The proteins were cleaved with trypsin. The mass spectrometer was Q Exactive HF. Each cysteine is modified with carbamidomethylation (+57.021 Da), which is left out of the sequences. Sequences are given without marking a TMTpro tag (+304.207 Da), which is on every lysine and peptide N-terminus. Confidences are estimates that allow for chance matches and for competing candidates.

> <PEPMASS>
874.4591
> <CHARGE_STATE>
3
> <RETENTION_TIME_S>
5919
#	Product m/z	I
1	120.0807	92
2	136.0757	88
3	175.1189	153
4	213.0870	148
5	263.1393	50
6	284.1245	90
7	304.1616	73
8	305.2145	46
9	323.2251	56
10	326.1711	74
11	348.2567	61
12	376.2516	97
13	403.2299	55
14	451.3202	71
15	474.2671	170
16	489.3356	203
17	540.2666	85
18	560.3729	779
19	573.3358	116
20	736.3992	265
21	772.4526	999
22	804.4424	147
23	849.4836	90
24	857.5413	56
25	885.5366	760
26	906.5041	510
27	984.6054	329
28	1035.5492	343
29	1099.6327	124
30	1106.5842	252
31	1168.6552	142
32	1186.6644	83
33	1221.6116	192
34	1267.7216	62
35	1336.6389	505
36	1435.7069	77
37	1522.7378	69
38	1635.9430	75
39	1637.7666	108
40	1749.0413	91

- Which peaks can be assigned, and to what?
  136.0757 Y immonium | 175.1189 y(1) | 213.0870 int PD | 263.1393 int YV | 284.1245 int APD | 304.1616 y(2) | 305.2145 intact tag | 326.1711 int PDL | 348.2567 a(1) | 376.2516 b(1) | 403.2299 y(3) | 474.2671 y(4) | 489.3356 b(2) | 540.2666 int PDLVD | 560.3729 b(3) | 573.3358 y(5) | 736.3992 y(6) | 772.4526 b(5) | 849.4836 y(7) | 857.5413 a(6) | 885.5366 b(6) | 906.5041 y(8) | 984.6054 b(7) | 1035.5492 y(9) | 1099.6327 b(8) | 1106.5842 y(10) | 1168.6552 b(9)-H2O | 1186.6644 b(9) | 1221.6116 y(11) | 1267.7216 b(10)-H2O | 1336.6389 y(12) | 1435.7069 y(13) | 1522.7378 y(14) | 1637.7666 y(15)

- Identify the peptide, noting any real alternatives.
  ALAPDLVDSVDDAEGLYVAVER (prob. 0.99)

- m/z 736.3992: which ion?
  The signal at m/z 736.3992 is annotated y(6): the last 6 residues (YVAVER), charge 1+.